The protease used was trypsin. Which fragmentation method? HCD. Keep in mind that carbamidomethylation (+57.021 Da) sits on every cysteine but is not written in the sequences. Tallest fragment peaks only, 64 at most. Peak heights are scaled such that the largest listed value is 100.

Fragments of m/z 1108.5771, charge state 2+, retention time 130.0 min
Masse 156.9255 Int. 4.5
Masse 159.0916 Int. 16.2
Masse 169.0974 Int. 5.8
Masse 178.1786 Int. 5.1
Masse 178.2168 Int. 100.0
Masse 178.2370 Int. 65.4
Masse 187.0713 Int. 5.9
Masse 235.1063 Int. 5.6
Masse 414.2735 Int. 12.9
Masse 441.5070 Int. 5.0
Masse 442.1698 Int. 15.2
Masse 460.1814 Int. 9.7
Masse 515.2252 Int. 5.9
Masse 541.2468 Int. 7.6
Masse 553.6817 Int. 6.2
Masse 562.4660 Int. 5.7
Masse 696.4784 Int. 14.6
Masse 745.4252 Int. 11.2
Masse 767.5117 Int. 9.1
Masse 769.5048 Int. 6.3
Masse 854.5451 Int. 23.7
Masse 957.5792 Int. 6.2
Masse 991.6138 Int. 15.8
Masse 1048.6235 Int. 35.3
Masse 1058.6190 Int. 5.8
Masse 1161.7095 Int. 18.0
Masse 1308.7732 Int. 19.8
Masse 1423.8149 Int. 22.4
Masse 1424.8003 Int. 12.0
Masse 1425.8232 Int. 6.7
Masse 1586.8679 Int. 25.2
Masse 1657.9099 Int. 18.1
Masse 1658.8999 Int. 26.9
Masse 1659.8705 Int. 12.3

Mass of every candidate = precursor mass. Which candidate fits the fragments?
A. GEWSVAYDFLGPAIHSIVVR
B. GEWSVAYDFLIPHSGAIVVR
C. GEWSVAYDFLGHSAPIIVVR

C
b and y ion matches: 9 for A, 8 for B and 12 for C.

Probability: 99%
Matched peaks:
ion	m/z
Imm-W	159.0916
internal-AP	169.0974
b2	187.0713
internal-AY	235.1063
b4-H2O	442.1698
b4	460.1814
b5-H2O	541.2468
y6	696.4784
y7	767.5117
y8	854.5451
y9	991.6138
y10	1048.6235
y11	1161.7095
y12	1308.7732
y13	1423.8149
y14	1586.8679
y15	1657.9099
y15 isotope	1658.8999